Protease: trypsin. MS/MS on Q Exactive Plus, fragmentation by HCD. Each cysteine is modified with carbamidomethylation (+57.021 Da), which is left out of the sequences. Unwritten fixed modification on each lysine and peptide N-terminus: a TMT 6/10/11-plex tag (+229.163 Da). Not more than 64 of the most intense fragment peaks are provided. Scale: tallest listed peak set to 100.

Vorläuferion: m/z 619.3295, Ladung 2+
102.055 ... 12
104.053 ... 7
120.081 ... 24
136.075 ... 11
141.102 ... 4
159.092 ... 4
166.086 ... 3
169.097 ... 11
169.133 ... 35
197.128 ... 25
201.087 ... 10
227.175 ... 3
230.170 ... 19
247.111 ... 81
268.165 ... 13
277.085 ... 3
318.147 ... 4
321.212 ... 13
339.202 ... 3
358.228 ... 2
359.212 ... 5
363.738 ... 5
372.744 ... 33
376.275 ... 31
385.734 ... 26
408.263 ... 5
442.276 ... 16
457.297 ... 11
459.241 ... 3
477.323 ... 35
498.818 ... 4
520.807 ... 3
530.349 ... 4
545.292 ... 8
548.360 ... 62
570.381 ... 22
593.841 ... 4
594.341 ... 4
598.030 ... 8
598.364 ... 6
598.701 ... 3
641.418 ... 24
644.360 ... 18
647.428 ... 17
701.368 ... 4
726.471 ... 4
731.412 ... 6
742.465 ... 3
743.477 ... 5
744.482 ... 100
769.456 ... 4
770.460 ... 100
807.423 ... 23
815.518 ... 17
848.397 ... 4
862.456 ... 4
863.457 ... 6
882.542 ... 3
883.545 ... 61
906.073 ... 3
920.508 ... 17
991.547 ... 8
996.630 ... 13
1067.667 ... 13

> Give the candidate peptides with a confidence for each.
EWVYLAPM
Probability correct: 98%
Not ruled out: none close

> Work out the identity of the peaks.
immonium E 102.06, immonium M 104.05, immonium Y 136.08, immonium W 159.09, intact tag 230.17, y2 247.11, y3 318.15, b1 359.21, b2 545.29, b3 644.36, b4 807.42, b5 920.51, b6 991.55

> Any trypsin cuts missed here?
No, none.

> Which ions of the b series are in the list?
b1, b2, b3, b4, b5 and b6.